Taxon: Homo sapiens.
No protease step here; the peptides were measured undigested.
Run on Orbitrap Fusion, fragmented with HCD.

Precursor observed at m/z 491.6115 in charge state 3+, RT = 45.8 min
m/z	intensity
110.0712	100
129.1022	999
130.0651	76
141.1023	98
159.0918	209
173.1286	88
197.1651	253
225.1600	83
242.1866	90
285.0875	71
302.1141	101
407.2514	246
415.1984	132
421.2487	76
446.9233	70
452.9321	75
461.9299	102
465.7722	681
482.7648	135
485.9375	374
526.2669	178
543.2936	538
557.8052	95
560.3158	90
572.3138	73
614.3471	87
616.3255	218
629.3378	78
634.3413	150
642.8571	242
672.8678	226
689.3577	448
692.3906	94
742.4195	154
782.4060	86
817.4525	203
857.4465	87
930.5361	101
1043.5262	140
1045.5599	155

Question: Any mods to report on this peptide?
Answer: Negative.

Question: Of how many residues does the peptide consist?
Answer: Number of residues: 12.

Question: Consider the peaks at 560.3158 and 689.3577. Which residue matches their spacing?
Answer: The separation is 129.0419, consistent with glutamate (E) at residue mass 129.0426.

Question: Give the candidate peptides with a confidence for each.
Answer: KIWDLKERTNVA [0.99]

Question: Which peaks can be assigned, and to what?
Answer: 560.3158 (y5), 689.3577 (y6), 817.4525 (y7), 930.5361 (y8), 465.7722 (y8(2+)), 1045.5599 (y9), 616.3255 (y10(2+)), 672.8678 (y11(2+)), 242.1866 (b2), 543.2936 (b4), 642.8571 (b10(2+)), 692.3906 (b11(2+)), 225.1600 (b2-NH3), 526.2669 (b4-NH3), 634.3413 (b10-NH3(2+)), 485.9375 (parent-NH3(3+)), 302.1141 (int. WD), 415.1984 (int. IWD), 159.0918 (imm W)